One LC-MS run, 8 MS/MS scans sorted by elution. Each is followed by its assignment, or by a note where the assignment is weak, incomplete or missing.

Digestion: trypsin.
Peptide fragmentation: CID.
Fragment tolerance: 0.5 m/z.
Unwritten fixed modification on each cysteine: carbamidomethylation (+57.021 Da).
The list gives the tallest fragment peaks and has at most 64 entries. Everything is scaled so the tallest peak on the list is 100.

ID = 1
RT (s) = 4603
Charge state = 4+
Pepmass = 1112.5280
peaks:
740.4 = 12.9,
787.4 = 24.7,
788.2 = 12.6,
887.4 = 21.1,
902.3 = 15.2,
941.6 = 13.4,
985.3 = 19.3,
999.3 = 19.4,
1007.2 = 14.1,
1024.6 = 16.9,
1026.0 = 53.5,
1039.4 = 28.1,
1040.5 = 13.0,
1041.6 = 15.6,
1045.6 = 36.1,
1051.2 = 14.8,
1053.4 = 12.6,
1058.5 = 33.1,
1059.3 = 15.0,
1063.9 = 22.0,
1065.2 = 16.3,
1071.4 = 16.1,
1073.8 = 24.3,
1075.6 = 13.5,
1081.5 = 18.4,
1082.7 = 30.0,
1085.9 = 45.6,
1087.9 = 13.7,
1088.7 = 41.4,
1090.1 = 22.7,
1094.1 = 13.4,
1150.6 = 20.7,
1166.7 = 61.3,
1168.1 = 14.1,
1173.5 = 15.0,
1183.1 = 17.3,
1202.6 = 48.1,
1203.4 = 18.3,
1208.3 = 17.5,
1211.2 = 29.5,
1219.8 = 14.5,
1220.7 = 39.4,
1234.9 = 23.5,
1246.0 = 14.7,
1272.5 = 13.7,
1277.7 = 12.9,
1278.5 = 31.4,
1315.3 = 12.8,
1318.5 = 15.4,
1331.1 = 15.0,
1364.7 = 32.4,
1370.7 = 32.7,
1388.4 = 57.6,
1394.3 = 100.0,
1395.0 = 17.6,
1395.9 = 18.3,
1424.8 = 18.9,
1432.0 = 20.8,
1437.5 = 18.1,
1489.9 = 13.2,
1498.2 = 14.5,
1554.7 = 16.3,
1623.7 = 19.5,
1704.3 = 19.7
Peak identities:
1318.5: y11
1058.5: y18(2+)
1150.6: y20(2+)
1394.3: y37(3+)
1437.5: y38(3+)
1071.4: b10
1166.7: b21(2+)
1331.1: b24(2+)
1704.3: b30(2+)
1220.7: b32(3+)
1053.4: b10-H2O
1370.7: y36(3+) or y24(2+)
Suggested sequence: HEAFESDLAAHQDRVEQIAAIAQELNELDYHDAVN(deam)VNDR
Conf.: 25%
Alternative assignments: HEAFESDLAAHQDRVEQIAAIAQELNELDYHDAVNVN(deam)DR (20%); HEAFESDLAAHQDRVEQIAAIAQ(deam)ELNELDYHDAVNVNDR (20%); HEAFESDLAAHQDRVEQIAAIAQELN(deam)ELDYHDAVNVNDR (10%)
The fragments leave the site open.

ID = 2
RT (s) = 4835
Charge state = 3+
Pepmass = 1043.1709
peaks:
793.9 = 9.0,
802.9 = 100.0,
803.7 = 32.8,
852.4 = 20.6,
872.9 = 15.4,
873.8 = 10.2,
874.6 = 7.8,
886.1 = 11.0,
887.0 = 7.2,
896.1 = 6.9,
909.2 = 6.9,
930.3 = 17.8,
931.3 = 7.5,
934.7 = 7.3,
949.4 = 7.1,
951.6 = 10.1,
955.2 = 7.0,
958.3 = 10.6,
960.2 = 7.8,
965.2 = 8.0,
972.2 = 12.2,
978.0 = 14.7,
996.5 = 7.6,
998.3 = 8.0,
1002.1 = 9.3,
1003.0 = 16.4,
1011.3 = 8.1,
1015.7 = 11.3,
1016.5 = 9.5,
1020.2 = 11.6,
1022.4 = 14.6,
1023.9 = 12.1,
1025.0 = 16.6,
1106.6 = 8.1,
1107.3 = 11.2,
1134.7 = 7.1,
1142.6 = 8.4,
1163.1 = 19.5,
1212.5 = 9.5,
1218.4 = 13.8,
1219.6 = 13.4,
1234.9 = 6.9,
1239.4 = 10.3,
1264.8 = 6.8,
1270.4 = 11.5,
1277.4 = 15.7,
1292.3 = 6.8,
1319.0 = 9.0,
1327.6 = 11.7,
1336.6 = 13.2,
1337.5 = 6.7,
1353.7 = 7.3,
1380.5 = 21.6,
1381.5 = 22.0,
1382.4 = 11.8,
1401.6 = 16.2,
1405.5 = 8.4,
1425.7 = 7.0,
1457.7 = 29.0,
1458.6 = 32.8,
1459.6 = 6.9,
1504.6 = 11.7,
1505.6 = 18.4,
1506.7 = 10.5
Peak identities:
802.9: y14(2+)
852.4: y15(2+)
896.1: y16(2+)
1106.6: y19(2+)
1163.1: y20(2+)
1219.6: y21(2+)
1270.4: y22(2+)
1327.6: y23(2+)
1401.6: y24(2+)
934.7: y24(3+)
1457.7: y25(2+)
1336.6: b11
1239.4: b21(2+)
1337.5: b11 iso1
Suggested sequence: IVLFDTLLEEYSVPNKDNQEESGMEAR selected as M+1
Conf.: 55%

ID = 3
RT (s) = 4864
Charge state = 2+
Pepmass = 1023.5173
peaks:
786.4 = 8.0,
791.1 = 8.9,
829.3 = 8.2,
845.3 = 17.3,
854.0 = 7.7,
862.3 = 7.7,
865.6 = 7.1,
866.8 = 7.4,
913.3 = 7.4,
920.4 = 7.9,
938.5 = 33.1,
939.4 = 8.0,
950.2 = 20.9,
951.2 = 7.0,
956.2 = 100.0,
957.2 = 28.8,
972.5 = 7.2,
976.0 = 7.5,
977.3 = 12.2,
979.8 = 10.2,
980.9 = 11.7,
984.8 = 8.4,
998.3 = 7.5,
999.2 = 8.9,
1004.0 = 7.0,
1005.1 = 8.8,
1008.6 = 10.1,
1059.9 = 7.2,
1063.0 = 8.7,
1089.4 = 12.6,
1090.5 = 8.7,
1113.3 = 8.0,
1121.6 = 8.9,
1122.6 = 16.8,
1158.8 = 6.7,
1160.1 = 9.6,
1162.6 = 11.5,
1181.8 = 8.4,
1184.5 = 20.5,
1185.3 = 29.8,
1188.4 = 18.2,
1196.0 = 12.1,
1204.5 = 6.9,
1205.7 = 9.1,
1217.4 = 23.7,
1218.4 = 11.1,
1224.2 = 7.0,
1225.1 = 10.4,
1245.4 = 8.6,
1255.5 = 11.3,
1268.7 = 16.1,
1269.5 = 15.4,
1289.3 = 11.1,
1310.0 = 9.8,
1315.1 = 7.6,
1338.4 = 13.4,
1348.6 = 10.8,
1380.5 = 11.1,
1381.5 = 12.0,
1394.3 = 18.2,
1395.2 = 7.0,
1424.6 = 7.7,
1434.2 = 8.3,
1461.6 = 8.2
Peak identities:
791.1: y7
862.3: y8
1089.4: y10
1217.4: y12
1348.6: y13
1461.6: y14
938.5: y18(2+)
829.3: b8
1184.5: b12
1255.5: b13
1090.5: y10 iso1
1218.4: y12 iso1
Suggested sequence: GIPMSVLMGANIASEVAEEK
Conf.: 90%
Mods: none; Intensity explained: 20%

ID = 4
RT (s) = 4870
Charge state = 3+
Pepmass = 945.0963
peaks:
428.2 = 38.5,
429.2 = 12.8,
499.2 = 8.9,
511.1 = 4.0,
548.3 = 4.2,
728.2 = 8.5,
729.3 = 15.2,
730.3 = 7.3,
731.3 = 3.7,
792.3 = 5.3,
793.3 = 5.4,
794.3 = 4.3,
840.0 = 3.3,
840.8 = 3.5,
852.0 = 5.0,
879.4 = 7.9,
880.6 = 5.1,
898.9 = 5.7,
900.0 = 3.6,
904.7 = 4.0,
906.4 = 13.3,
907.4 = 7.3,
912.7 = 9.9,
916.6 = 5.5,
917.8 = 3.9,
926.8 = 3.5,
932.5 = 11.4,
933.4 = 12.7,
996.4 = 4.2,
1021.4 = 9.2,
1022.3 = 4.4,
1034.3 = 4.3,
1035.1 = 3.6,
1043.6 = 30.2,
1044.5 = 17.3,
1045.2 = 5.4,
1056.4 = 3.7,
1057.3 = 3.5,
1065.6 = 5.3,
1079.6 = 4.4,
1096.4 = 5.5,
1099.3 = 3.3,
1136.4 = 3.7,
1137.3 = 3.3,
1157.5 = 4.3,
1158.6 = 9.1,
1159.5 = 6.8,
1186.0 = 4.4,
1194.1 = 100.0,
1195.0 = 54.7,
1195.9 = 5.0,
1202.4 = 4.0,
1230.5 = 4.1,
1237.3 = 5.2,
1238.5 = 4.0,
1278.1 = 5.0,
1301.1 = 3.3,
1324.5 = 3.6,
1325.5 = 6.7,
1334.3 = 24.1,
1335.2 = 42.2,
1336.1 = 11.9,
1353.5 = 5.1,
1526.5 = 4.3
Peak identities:
548.3: y4
1021.4: y8
1136.4: y9
729.3: y12(2+)
916.6: y15(2+)
906.4: b15(2+) or y7-H2O
1022.3: y8 iso1
1137.3: y9 iso1
Suggested sequence: LDWSHNFTNM(ox)LGYTDPQFTELMR selected as M+1
Conf.: 30%

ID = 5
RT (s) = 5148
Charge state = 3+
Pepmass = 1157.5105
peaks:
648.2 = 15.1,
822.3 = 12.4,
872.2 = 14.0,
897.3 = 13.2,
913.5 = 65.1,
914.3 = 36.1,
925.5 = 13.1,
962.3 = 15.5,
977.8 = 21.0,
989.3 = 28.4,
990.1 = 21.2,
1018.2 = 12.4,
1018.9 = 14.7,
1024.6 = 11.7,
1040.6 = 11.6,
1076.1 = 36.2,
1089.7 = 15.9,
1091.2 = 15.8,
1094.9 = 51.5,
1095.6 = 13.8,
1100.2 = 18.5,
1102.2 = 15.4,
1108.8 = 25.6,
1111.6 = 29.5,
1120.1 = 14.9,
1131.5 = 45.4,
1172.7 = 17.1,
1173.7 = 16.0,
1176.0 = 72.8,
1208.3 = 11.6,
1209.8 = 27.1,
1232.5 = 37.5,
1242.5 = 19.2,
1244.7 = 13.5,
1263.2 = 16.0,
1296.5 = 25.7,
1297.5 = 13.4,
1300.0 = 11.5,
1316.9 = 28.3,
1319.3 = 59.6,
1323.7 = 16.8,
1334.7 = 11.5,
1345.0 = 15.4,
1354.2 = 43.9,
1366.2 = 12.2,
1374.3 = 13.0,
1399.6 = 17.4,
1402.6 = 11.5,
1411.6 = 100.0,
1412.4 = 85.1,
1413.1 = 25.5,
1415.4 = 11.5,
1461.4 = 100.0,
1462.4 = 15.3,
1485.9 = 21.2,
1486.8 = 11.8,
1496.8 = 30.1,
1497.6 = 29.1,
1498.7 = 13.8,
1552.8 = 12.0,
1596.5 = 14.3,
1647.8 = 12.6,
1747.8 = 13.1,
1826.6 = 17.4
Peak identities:
1552.8: y13
962.3: y16(2+)
1018.9: y17(2+)
1076.1: y18(2+)
1111.6: y19(2+)
1176.0: y20(2+)
1232.5: y21(2+)
822.3: y21(3+)
1461.4: y25(2+)
1095.6: y28(3+)
648.2: b6
1647.8: y14-H2O
989.3: b9-H2O
1496.8: b27(2+) or y26(2+)
Suggested sequence: ADYQAVDDEIEANIEEIDAN(deam)EEDIDDGFRR
Conf.: 40%
Alternative assignments: ADYQAVDDEIEAN(deam)IEEIDANEEDIDDGFRR (20%); ADYQAVDDEIEANIEEIDANEEDIDDGFRR selected as M+1 (10%)

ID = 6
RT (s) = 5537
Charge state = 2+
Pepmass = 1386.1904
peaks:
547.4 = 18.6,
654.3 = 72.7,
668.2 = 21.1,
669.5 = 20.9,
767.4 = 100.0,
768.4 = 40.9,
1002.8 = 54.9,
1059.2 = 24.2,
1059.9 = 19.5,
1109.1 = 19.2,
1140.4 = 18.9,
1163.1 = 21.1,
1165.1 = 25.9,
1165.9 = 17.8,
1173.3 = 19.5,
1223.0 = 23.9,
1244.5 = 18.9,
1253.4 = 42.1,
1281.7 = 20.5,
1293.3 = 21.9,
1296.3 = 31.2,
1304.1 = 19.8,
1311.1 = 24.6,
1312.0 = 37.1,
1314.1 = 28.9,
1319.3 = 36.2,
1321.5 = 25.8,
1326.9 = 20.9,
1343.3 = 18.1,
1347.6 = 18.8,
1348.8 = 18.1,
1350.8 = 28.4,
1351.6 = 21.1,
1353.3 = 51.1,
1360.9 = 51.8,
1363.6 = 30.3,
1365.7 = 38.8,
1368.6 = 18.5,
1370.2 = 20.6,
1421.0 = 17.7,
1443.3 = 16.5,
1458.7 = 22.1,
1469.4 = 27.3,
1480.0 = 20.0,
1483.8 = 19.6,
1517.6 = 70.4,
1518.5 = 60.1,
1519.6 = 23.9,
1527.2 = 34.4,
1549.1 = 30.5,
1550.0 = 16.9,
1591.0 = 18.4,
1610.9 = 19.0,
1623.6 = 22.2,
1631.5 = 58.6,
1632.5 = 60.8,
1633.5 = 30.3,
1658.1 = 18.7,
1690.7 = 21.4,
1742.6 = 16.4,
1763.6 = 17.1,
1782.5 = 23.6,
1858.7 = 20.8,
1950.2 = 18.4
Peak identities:
547.4: y5
1517.6: y13
1631.5: y14
1002.8: y17(2+)
1059.2: y18(2+)
1165.1: y20(2+)
1321.5: y23(2+)
654.3: b7
767.4: b8
1253.4: b12
1350.8: b13
1742.6: y15-NH3
768.4: b8 iso1
1518.5: y13 iso1
1632.5: y14 iso1
Suggested sequence: AGDVVLVIPFQNPEEQDEGWLMGVK selected as M+1
Conf.: 85%
Mods: none; Intensity explained: 37%

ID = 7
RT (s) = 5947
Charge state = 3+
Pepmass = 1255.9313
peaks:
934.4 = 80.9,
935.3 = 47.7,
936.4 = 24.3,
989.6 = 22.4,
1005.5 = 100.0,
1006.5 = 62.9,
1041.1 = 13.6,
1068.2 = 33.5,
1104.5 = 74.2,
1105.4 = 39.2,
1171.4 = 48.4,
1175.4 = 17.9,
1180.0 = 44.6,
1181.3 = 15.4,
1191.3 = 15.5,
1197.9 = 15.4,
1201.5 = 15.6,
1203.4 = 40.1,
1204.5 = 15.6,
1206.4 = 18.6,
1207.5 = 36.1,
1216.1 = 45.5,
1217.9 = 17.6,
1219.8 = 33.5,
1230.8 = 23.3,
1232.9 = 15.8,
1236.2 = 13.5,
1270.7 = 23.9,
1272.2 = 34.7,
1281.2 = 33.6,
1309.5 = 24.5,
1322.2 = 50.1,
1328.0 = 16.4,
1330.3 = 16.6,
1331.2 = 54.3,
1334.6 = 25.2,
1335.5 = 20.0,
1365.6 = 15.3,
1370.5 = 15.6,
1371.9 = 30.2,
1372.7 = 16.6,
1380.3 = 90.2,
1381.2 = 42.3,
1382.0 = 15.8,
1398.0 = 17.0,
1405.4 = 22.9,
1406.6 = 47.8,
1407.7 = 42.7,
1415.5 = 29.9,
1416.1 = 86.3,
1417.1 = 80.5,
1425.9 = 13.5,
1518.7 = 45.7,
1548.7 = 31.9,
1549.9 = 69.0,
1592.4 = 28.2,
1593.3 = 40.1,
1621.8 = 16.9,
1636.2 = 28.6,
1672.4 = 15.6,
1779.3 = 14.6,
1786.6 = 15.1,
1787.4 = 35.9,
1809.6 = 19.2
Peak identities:
934.4: y8
1005.5: y9
1104.5: y10
1203.4: y11
1334.6: y12
1518.7: y14
1068.2: y19(2+)
1328.0: y23(2+)
1593.3: y27(2+)
1636.2: y28(2+)
1786.6: b15
1216.1: b21(2+)
1331.2: b23(2+)
1416.1: b25(2+)
1809.6: b32(2+)
935.3: y8 iso1
1006.5: y9 iso1
1105.4: y10 iso1
1204.5: y11 iso1
1335.5: y12 iso1
Suggested sequence: DSYGASSPWCDYQLRPN(deam)FTIAMVVAPELFTAEK selected as M+1
Conf.: 70%
Alternative assignments: DSYGASSPWCDYQ(deam)LRPNFTIAMVVAPELFTAEK selected as M+1 (5%)

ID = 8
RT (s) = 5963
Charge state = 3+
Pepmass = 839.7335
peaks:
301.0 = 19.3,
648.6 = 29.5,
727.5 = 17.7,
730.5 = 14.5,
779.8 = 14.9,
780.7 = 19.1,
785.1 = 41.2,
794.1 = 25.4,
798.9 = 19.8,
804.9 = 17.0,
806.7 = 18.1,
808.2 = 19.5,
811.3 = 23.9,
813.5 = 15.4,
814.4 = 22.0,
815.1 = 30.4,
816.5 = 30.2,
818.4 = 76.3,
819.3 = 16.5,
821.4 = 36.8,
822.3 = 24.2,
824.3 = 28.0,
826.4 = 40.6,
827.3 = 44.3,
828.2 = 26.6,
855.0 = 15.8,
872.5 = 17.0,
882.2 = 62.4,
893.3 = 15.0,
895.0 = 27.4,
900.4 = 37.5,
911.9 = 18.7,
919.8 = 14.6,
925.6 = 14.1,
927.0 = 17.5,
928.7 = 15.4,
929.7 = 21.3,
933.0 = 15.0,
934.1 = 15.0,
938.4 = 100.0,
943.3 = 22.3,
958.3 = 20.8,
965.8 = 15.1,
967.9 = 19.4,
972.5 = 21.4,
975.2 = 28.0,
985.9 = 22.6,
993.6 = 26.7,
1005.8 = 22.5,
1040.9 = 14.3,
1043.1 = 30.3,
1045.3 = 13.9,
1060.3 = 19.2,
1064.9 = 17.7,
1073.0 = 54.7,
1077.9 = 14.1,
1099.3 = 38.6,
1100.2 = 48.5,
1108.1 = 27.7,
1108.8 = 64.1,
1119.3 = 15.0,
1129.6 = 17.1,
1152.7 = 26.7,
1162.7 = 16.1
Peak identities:
827.3: y8
821.4: y16(2+)
900.4: y18(2+)
1119.3: b10
1108.8: b21(2+)
730.5: b14-H2O(2+)
1100.2: b21-H2O(2+)
1064.9: y21(2+) or b20-H2O(2+)
828.2: y8 iso1
Suggested sequence: EEMSQLTGQN(deam)SGDVNVEINVAPGK
Conf.: 20%
Alternative assignments: EEMSQLTGQNSGDVNVEINVAPGK selected as M+1 (15%); EEMSQLTGQ(deam)NSGDVNVEINVAPGK (10%); EEMSQLTGQNSGDVN(deam)VEINVAPGK (5%)